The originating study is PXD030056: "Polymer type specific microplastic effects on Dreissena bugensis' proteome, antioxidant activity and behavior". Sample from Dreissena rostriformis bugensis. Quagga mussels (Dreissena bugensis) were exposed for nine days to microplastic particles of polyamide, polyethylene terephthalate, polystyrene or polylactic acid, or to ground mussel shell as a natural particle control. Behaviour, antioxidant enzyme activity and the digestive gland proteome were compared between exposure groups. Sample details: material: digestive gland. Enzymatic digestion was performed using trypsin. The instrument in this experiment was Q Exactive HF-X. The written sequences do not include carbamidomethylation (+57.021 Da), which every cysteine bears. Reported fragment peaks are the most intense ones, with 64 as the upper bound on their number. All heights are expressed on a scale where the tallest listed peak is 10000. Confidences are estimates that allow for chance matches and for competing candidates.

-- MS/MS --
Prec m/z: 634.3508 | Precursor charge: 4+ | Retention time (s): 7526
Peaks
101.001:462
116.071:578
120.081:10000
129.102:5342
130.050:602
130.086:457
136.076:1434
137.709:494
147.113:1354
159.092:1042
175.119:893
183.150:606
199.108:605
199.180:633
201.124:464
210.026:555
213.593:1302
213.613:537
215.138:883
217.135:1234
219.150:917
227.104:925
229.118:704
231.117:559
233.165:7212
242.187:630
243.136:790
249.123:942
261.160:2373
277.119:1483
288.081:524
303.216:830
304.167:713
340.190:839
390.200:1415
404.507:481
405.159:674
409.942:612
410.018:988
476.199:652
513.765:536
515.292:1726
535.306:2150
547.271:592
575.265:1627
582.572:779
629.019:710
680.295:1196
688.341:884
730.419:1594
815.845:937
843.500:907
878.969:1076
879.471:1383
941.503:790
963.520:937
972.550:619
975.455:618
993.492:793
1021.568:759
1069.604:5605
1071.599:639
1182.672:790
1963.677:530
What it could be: {"FLEFIKPFCAVLPEISKPDRK": "confident, 99%"}
Modifications: only the fixed ones | Formula: C120H188N28O30S | Calculated monoisotopic mass: 2533.3767 Da | Intensity explained: 68% | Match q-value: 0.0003 | Protein: Translocon Sec61/SecY plug domain-containing protein (DPMN_023268, A0A9D4RBL5) | Stretches of unproven order: F1-L2, F4-I5, P7-V11, P18-D19
Fragment annotation:
120.081 imm. F
233.165 a2
1069.604 y9
129.102 y1-H2O
261.160 b2
535.306 y9^2
515.292 y4
575.265 int. PFCAV
730.419 y6
277.119 int. EF
390.200 b3
879.471 y15^2 13C
147.113 y1
878.969 y15^2
249.123 int. EF-CO
227.104 int. PE
843.500 y7
215.138 y5^3
340.190 int. LPE
303.216 y2
243.136 int. LE
1182.672 y10
629.019 y16^3
405.159 int. PFC
476.199 int. PFCA
242.187 int. IK
972.550 y8
199.108 int. PE-CO
201.124 int. IS
130.086 y1-NH3